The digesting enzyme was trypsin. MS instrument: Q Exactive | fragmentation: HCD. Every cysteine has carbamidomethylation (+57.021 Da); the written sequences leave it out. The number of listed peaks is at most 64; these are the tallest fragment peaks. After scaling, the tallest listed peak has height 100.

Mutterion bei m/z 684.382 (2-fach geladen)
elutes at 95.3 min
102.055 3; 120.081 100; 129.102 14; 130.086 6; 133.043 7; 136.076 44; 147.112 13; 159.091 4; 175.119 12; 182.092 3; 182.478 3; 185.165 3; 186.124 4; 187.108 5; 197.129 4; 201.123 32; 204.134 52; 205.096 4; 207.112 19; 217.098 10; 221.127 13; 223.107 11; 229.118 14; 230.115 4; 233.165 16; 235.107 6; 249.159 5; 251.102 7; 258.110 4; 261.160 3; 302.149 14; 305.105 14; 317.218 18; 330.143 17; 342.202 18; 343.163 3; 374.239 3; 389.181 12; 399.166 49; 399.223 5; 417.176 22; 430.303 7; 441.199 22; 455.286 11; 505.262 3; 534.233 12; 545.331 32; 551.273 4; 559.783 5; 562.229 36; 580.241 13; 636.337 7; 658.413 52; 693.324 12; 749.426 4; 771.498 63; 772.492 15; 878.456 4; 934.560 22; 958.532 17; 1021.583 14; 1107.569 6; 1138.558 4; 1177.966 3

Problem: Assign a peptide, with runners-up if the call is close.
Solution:
  QAFSYLLDLIGK [very high]

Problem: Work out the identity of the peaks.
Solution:
ion	m/z
F immonium	120.081
y1-H2O	129.102
y1-NH3	130.086
Y immonium	136.076
y1	147.112
b2-H2O	182.092
y2-H2O	186.124
y2-NH3	187.108
LD-CO internal	201.123
y2	204.134
FS-CO internal	207.112
FS-H2O internal	217.098
SY-CO internal	223.107
LD internal	229.118
FS internal	235.107
SY internal	251.102
y3	317.218
b3-NH3	330.143
LLD internal	342.202
DLIG internal	399.223
b4-NH3	417.176
y4	430.303
LLDL internal	455.286
YLLD internal	505.262
y5	545.331
b5-NH3	580.241
y6	658.413
b6-NH3	693.324
y7	771.498
y8	934.560
y9	1021.583